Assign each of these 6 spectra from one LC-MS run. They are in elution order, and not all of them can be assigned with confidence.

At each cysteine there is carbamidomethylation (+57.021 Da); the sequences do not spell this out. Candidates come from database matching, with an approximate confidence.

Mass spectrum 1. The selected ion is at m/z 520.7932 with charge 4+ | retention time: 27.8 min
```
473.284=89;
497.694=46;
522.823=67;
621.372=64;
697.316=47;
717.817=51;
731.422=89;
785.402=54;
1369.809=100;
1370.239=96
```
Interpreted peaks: 473.284 [b8++], 522.823 [b9++], 621.372 [b5], 731.422 [y6]
Best match: KLELHPVQVM[Oxidation]SADEIVKK
ID confidence: 60%
Close rivals: none of these 40%

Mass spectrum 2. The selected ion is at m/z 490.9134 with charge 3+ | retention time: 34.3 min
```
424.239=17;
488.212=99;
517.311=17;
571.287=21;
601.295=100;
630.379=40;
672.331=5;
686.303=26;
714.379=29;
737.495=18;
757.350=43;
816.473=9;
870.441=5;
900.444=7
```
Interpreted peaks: 488.212 [b4], 571.287 [y4], 601.295 [b5], 686.303 [y5], 714.379 [b6], 757.350 [y6], 870.441 [y7], 900.444 [b8]
Best match: TRDDILADFYNK
ID confidence: 90%

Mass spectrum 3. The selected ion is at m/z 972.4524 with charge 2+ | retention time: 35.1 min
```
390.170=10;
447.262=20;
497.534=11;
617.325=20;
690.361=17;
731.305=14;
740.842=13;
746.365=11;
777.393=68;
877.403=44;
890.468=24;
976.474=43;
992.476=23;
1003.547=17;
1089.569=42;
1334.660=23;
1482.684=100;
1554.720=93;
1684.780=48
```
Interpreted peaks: 390.170 [b3], 617.325 [y5], 746.365 [y6], 877.403 [y7], 976.474 [y8], 1089.569 [y9], 1334.660 [y11], 1554.720 [y13]
Best match: LM[Oxidation]EYGNMLVMEQENVK
ID confidence: 90%

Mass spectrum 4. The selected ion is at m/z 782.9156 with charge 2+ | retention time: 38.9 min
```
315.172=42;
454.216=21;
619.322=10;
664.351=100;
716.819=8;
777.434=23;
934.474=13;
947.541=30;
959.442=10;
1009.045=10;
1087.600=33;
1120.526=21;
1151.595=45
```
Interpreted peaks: 315.172 [b3], 454.216 [y3], 664.351 [y5], 777.434 [y6], 947.541 [y8], 1087.600 [y10-CH4SO], 1151.595 [y10]
Best match: SNLVGM[Oxidation]GIIPLCFK
ID confidence: 90%

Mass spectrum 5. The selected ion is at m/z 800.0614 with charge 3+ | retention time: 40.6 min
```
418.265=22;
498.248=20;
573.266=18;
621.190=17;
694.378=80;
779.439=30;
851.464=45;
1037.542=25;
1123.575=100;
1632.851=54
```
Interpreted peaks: 418.265 [y4], 573.266 [b5], 694.378 [y6], 1123.575 [y10]
Best match: AQLEMIM[Oxidation]SANGLSENVFEIASK
ID confidence: 50%
Close rivals: AQLEM[Oxidation]IMSANGLSENVFEIASK 5%; none of these 45%

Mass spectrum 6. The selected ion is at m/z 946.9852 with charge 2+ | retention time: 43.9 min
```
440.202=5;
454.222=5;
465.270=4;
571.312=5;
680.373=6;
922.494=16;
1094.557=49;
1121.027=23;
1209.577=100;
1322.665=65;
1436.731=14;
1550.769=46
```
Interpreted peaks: 571.312 [b6], 680.373 [y6], 922.494 [y8], 1094.557 [y10], 1209.577 [y11], 1322.665 [y12], 1550.769 [y14]
Best match: ATAVDLLDGDELSSFLAR
ID confidence: 90%

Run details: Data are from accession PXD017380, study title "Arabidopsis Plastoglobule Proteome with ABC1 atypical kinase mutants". Organism(s): Arabidopsis thaliana. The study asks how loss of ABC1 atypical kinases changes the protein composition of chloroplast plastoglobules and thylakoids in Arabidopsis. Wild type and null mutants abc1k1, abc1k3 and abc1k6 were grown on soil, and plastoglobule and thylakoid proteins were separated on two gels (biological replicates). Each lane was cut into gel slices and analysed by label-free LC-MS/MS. Experimental condition: strain: Col-0; time: 2.5 weeks growth; medium: soil, 16 hour photoperiod. The proteins had been digested by trypsin. Spectrometer: Q Exactive.